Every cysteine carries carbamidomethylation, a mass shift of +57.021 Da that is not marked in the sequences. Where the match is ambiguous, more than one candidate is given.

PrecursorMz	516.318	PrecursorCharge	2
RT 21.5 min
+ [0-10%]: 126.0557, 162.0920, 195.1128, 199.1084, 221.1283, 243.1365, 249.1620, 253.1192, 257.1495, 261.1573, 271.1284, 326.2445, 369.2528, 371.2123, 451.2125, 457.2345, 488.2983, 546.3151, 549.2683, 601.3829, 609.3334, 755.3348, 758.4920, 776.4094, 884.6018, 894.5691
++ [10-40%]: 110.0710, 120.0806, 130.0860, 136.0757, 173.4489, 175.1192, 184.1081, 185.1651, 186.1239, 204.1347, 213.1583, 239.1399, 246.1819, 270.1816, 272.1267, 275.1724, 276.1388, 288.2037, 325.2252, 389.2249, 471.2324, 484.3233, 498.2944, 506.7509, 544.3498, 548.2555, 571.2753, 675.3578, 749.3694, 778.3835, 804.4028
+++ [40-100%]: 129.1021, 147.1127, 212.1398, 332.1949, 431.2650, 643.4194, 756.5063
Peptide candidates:
1. M(+15.99)KIVIVGAGK (confidence 0.99)
Mods: oxidation on M1 | Formula: C46H86N12O12S | Explained intensity: 56% | Backbone bonds with an ion: 9 of 9 | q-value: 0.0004 | Protein's organism: Fusobacterium nucleatum | Observed mass: 1030.621 Da | Stretches of unproven order: none
Identified fragments: y1-H2O 129.1021 | y7 643.4194 | y8 756.5063 | y1 147.1127 | y5 431.2650 | y4 332.1949 | b2-CH4SO 212.1398 | b2 276.1388 | y2 204.1347 | y6 544.3498 | b3 389.2249 | y1-NH3 130.0860 | y3 275.1724 | precursor-CH4SO++ 484.3233 | b3-CH4SO 325.2252 | y2-H2O 186.1239 | internal-IVG 270.1816 | internal-IVI 326.2445 | internal-VIVG 369.2528 | b3-H2O 371.2123 | b4 488.2983 | y9 884.6018 | b5 601.3829

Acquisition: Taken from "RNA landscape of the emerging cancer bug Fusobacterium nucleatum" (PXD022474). Sample source (organism): Fusobacterium nucleatum subsp. nucleatum ATCC 23726. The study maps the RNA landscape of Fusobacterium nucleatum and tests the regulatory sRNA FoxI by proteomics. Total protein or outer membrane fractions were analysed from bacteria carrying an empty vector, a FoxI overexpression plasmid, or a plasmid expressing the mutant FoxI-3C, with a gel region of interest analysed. Protease used: trypsin. Acquisition: HCD on Orbitrap Fusion.